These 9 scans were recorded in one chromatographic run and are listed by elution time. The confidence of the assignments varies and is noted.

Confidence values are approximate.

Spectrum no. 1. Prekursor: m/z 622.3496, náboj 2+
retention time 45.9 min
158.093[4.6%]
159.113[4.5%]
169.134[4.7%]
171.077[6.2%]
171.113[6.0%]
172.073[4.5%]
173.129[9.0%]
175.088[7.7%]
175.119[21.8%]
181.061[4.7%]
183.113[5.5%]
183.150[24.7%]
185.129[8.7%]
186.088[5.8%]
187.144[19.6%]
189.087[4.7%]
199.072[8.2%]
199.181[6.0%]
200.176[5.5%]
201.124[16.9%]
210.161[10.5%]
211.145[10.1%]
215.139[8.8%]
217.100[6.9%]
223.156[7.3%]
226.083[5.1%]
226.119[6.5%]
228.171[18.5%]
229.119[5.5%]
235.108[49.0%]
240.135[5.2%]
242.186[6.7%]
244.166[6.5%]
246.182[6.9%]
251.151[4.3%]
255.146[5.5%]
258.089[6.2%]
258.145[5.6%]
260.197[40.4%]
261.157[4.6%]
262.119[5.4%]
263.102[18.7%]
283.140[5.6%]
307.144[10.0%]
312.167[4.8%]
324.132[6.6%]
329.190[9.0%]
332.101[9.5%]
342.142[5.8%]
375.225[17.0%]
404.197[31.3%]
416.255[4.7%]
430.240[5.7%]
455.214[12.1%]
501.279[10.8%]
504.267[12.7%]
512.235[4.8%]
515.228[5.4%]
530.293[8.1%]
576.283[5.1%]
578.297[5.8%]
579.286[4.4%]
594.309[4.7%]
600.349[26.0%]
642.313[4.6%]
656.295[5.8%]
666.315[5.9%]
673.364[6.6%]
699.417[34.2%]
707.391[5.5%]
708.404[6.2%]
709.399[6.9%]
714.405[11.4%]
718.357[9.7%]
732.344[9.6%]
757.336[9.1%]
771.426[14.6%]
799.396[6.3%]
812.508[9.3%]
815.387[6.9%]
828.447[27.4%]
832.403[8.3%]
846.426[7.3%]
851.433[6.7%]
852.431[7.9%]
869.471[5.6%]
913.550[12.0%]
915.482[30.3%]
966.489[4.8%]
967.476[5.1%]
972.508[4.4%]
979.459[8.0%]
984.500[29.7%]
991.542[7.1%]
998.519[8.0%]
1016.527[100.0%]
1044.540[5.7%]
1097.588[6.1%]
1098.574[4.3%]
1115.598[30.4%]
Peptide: KVTSGGPVE(me)DLK [moderate]
Fragment annotation:
a2: 200.176
b2-H2O: 210.161
b2-NH3: 211.145
b2: 228.171
y2-H2O: 242.186
y2: 260.197
y3: 375.225
b4: 416.255
int PVE(me)D: 455.214
b6: 530.293
b8-H2O: 708.404
y6: 714.405
y7: 771.426
y8: 828.447
b9: 869.471
y9: 915.482
b10-H2O: 966.489
b10-NH3: 967.476
b10: 984.500
y10-H2O: 998.519
y10: 1016.527
b11: 1097.588
y11-NH3: 1098.574
y11: 1115.598

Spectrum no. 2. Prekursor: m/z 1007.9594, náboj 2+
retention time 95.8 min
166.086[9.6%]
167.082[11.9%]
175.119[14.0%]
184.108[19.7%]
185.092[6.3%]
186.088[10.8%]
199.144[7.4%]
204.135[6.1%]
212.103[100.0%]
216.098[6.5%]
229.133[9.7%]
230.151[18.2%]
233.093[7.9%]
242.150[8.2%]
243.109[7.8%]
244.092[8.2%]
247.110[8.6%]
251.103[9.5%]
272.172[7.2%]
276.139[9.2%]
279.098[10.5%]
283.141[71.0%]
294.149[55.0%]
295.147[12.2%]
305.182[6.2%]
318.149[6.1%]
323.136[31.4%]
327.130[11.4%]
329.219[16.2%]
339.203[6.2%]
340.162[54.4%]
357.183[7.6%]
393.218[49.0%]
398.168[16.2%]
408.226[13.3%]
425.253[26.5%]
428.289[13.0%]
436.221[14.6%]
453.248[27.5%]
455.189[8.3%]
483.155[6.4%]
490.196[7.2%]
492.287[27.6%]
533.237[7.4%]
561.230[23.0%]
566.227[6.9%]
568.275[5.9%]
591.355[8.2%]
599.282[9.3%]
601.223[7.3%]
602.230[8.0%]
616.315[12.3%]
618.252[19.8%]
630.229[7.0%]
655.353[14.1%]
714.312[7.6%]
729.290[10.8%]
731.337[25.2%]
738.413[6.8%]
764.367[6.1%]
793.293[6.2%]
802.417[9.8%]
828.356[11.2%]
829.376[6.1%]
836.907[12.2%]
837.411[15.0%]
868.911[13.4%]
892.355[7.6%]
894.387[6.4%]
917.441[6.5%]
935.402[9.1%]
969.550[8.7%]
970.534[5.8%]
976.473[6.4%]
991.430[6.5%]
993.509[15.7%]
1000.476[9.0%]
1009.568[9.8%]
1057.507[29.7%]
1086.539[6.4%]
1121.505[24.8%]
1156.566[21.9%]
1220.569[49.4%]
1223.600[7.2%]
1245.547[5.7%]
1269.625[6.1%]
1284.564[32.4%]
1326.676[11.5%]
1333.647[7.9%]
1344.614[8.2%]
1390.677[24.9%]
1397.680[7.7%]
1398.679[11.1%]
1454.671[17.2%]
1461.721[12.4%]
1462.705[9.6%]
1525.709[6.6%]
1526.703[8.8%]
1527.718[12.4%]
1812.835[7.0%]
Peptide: YDPNAGIYGMDFYVIM(ox)K at M+2 [moderate]
Fragment annotation:
y2-CH4SO: 230.151
a2: 251.103
y2-H2O: 276.139
b2: 279.098
y2: 294.149
b4: 490.196
a5: 533.237
b5: 561.230
b6-NH3: 601.223
b6-NH3 isotope: 602.230
b6: 618.252
b7-NH3: 714.312
b7: 731.337

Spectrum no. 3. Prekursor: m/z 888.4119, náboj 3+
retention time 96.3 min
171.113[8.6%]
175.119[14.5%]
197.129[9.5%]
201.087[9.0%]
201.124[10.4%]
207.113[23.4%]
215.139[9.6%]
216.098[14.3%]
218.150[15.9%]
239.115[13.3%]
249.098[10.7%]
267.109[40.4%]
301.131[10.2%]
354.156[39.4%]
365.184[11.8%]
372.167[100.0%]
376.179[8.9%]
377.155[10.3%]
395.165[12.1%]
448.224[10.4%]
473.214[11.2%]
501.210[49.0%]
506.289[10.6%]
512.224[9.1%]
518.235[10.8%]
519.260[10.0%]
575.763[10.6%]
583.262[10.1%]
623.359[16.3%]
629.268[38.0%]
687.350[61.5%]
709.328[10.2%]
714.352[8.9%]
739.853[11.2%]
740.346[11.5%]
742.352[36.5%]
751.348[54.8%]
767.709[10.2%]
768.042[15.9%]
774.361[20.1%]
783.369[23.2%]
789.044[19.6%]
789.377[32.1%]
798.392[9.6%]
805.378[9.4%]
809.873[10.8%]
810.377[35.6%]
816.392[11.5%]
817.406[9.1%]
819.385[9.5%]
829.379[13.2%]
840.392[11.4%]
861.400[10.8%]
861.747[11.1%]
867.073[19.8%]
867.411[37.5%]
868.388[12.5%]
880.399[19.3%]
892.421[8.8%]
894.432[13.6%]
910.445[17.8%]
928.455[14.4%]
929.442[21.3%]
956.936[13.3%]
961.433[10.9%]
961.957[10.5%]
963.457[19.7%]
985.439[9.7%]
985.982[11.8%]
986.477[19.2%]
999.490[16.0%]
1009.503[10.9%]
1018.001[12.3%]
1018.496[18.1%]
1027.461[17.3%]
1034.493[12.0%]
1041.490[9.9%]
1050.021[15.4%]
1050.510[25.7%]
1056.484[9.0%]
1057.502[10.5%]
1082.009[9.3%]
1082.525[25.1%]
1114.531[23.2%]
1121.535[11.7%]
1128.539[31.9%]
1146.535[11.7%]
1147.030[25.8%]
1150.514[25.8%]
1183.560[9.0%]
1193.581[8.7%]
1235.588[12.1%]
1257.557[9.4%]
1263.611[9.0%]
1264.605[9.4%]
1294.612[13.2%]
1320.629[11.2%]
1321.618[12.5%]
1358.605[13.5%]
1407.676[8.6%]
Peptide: AYHEQLSVAEITNSSFEPASMMAK with a sodium ion in place of a proton (+21.982 Da) (unlocalised) [strong]
Fragment annotation:
y2-NH3: 201.124
a2: 207.113
y2: 218.150
b3-H2O: 354.156
b3: 372.167
int HEQ-H2O: 377.155
int HEQ: 395.165
a4: 473.214
b4: 501.210
b10 2+: 575.763
b5: 629.268
b13 2+: 739.853
b6: 742.352
b14-H2O 2+: 774.361
b14 2+: 783.369
y22 3+: 810.377
b7: 829.379
y16 2+: 868.388
b8-H2O: 910.445
b8: 928.455
y18 2+: 961.433
b9: 999.490
y20 2+: 1082.009
y21 2+: 1146.535
y21 2+ isotope: 1147.030
b10: 1150.514
b11: 1263.611
b11 isotope: 1264.605

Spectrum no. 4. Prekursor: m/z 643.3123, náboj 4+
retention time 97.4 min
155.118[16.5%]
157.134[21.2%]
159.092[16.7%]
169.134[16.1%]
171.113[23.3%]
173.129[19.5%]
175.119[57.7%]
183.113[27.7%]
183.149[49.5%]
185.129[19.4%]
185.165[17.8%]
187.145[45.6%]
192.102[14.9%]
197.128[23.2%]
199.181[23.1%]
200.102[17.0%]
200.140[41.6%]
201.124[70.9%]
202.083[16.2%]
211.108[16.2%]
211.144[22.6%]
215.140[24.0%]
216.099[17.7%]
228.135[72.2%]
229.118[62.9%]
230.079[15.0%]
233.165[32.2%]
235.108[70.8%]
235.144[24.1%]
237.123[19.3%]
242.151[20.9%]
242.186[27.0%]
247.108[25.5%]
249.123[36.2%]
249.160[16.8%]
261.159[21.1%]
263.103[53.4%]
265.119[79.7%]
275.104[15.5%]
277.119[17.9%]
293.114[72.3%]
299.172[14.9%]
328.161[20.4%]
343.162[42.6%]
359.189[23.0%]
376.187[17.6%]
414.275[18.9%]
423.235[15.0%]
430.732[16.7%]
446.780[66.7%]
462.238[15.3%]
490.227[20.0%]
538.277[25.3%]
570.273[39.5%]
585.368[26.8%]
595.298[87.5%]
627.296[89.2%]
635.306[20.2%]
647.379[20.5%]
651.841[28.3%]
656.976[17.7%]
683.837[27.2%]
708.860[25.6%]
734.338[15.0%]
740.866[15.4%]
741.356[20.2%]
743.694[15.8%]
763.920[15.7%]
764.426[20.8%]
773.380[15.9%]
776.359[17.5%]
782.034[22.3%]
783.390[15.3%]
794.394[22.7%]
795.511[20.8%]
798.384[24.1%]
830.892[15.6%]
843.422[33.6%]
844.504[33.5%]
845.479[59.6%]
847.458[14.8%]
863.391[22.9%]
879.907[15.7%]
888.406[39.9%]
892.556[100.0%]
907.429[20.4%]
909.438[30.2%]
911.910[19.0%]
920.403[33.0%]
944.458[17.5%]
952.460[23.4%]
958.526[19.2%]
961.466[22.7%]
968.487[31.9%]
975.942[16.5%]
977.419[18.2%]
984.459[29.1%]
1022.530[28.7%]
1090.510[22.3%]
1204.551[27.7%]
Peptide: GGLDFLKDDENINSQPFM(ox)RW(ox)R [weak] or GGLDFLKDDENINSQP(ox)FM(ox)RWR [very weak] or GGLDFLKDDENINSQP(ox)FMRW(ox)R [very weak]
Fragment annotation (top candidate):
imm W: 159.092
y1: 175.119
a3: 200.140
b3: 228.135
b4: 343.162
int LDF: 376.187
a5: 462.238
b5: 490.227
y8-CH4SO 2+: 538.277
y8 2+: 570.273
y9-CH4SO 2+: 595.298
y9 2+: 627.296
y10-CH4SO 2+: 651.841
y10 2+: 683.837
y11-CH4SO 2+: 708.860
y11 2+: 740.866
y14-CH4SO 2+: 888.406
y6-NH3: 907.429
y14 2+: 920.403
y15-CH4SO 2+: 952.460
b9: 961.466
y15-NH3 2+: 975.942
y15 2+: 984.459
b10: 1090.510
b11: 1204.551

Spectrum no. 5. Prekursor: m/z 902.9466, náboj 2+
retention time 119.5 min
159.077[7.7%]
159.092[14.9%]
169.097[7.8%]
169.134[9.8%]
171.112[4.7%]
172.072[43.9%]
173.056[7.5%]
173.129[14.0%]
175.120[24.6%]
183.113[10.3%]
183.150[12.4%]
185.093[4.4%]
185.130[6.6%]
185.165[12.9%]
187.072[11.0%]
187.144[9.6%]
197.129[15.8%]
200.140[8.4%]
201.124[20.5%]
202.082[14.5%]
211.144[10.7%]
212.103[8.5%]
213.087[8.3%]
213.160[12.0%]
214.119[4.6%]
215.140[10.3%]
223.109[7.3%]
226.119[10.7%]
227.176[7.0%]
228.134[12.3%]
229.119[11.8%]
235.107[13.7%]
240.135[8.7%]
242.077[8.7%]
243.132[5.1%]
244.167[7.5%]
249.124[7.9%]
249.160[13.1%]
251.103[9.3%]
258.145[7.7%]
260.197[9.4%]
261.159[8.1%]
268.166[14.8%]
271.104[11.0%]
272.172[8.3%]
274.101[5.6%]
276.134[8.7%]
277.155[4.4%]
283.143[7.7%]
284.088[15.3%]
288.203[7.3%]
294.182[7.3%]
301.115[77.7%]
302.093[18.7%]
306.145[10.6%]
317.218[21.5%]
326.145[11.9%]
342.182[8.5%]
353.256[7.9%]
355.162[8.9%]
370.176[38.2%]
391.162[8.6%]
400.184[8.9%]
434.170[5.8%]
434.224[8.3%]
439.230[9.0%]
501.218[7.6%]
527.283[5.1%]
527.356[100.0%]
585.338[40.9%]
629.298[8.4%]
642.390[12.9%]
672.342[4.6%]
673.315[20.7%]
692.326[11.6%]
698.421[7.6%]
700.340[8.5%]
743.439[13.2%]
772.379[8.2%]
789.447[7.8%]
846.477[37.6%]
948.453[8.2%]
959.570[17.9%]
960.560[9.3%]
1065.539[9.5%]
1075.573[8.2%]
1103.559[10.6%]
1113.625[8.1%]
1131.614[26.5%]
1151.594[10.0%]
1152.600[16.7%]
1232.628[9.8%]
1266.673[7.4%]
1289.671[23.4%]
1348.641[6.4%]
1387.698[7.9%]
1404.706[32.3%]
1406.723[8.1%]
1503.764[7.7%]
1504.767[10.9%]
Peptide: no confident match

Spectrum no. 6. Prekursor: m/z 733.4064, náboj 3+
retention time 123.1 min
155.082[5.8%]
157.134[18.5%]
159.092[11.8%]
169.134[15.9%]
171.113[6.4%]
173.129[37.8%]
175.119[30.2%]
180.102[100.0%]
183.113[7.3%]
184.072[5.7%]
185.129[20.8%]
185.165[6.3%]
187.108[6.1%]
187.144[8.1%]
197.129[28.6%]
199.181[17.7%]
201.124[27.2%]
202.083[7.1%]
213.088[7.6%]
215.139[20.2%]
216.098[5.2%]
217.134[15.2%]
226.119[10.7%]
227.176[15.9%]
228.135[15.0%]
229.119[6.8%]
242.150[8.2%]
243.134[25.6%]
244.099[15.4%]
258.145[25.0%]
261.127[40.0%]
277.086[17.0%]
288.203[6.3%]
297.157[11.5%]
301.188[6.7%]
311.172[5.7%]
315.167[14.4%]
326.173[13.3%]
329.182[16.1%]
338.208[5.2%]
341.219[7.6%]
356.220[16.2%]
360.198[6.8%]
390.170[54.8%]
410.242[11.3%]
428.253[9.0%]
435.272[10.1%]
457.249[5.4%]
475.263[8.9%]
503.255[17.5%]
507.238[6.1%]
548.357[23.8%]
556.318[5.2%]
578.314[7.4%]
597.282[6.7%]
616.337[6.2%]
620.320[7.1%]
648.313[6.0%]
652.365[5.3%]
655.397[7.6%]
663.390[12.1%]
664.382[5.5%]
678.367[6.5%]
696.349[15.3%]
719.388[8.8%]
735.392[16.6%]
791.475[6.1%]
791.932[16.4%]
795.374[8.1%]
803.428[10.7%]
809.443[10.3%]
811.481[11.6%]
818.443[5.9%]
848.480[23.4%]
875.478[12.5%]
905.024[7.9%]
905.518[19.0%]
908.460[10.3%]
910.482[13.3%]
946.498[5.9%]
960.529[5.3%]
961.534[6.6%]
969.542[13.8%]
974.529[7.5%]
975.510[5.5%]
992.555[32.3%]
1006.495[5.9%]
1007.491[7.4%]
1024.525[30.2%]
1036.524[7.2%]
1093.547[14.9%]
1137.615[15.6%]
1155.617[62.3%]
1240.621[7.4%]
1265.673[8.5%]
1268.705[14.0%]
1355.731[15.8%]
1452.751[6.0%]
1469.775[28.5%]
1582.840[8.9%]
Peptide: unknown

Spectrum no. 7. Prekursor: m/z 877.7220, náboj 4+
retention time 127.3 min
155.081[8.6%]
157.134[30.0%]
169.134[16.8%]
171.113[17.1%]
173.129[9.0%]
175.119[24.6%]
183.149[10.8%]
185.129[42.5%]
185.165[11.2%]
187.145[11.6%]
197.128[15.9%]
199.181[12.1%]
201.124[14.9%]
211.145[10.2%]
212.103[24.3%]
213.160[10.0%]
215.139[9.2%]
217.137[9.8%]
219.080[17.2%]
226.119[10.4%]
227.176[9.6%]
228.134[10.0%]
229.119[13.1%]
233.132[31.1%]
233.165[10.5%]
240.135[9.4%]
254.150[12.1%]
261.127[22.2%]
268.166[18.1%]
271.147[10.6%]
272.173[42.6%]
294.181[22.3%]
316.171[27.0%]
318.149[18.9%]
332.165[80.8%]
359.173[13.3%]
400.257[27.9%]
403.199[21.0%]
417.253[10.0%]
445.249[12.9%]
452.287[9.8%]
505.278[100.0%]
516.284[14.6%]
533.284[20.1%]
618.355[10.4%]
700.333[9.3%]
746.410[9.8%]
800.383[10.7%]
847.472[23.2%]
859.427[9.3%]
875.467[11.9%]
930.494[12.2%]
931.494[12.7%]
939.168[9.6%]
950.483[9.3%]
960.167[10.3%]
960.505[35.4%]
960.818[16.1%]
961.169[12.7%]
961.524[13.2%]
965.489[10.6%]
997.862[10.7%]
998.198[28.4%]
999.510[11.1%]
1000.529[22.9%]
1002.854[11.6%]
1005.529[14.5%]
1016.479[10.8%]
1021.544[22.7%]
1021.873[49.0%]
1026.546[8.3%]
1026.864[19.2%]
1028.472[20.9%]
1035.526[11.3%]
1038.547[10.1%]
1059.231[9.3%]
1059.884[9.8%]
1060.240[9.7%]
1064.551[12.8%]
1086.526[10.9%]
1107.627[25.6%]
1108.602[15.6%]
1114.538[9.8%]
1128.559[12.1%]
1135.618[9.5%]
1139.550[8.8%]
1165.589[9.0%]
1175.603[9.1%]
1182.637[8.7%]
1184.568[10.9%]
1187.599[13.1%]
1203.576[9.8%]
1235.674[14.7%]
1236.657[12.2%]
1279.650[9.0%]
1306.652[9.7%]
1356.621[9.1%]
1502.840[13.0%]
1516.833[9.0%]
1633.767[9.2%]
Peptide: LAM(ox)IAISGM(ox)THHYFLTGKGPIEFITQIPNFK [very weak] or LAM(ox)IAISGMTH(ox)HYFLTGKGPIEFITQIPNFK [very weak] or LAM(ox)IAISGMTHH(ox)YFLTGKGPIEFITQIPNFK [very weak]
Fragment annotation (top candidate):
a2: 157.134
b2: 185.129
b3-CH4SO: 268.166
y2: 294.181
b3: 332.165
int PNF: 359.173
int LTGK: 400.257
int AM(ox)IA: 403.199
a4: 417.253
b4: 445.249
b5-CH4SO: 452.287
y4: 505.278
b5: 516.284
y5: 618.355
y6: 746.410
y7: 847.472
y24 3+: 931.494
y25 3+: 960.505
y26 3+: 998.198
y27 3+: 1021.873
y9: 1107.627
y10: 1236.657

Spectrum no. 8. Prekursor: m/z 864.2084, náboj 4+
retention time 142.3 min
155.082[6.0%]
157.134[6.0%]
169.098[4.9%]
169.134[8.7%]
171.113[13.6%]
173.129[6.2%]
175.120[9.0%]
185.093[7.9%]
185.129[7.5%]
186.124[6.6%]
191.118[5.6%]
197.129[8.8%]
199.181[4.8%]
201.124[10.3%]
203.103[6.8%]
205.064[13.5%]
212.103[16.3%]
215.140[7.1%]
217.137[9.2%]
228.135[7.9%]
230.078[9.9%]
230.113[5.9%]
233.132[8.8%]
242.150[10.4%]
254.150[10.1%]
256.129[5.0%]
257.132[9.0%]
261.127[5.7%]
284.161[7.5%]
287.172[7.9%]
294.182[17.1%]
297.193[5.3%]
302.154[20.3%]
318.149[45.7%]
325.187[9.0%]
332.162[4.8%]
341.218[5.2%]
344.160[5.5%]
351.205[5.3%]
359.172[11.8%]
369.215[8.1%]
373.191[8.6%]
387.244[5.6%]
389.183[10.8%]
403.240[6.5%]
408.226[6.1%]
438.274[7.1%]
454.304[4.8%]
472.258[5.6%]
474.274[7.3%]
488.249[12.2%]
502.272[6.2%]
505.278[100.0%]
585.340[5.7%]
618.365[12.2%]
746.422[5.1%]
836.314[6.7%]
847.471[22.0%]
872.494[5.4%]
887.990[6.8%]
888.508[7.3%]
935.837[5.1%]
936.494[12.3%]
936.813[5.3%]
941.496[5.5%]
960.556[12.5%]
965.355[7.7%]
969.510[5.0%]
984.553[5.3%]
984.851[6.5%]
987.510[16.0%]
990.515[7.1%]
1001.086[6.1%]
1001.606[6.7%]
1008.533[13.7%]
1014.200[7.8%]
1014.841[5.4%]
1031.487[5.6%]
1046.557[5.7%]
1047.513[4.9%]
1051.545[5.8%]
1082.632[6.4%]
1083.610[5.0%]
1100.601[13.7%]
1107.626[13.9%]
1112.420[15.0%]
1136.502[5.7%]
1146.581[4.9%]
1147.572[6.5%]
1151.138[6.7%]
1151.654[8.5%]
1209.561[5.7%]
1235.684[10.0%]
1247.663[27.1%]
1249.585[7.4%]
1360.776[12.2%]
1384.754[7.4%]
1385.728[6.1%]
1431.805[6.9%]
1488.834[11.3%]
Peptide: LAMIAFGGMMQHYLLTGKGPVQFITQIPNFK at M+2 [weak] or LAMIAFGGMMQ(deam)HYLLTGKGPVQFITQIPNFK at M+1 [very weak]
Fragment annotation (top candidate):
a2: 157.134
b2: 185.129
int GPV: 254.150
int TGK: 287.172
y2: 294.182
int PVQ: 325.187
int PNF: 359.172
y3: 408.226
int PVQF: 472.258
y4-NH3: 488.249
y4: 505.278
int PVQFI: 585.340
y5: 618.365
y6: 746.422
y7: 847.471
y25 3+: 935.837
y8: 960.556
y26 3+: 984.851
y18 2+: 1001.086
y27 3+: 1008.533
y9: 1107.626
y20 2+: 1151.138
y10: 1235.684
y12: 1431.805
y13: 1488.834

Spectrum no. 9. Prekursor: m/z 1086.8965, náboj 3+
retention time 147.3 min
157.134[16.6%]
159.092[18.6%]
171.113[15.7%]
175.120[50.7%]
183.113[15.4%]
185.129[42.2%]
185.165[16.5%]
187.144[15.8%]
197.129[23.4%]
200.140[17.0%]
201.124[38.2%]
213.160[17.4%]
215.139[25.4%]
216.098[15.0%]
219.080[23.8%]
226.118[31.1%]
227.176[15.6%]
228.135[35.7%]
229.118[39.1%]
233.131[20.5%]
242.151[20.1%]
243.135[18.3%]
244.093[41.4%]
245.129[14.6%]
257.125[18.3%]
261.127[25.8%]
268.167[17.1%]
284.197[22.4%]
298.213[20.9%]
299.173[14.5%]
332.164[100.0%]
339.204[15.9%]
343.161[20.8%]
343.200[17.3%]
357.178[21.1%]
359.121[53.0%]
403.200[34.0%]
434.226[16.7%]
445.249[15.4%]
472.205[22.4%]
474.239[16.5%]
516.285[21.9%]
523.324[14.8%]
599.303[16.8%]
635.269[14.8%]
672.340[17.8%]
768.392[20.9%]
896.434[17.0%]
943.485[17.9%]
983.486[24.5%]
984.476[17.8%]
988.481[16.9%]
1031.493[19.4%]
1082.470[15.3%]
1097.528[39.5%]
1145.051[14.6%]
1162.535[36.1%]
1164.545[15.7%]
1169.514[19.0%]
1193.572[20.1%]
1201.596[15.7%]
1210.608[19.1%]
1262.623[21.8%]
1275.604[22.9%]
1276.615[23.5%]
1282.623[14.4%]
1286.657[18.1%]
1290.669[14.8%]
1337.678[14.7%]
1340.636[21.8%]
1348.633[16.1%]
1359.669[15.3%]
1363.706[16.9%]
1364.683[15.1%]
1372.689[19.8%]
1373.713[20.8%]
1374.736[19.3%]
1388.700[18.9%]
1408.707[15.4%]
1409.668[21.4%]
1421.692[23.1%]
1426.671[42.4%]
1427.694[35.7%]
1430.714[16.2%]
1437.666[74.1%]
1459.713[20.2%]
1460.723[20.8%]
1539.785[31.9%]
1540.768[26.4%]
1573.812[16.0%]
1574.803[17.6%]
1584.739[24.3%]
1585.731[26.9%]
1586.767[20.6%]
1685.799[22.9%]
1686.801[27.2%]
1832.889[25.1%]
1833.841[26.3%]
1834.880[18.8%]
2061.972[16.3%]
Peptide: not identified

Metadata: Enzyme: trypsin. Instrument = Q Exactive.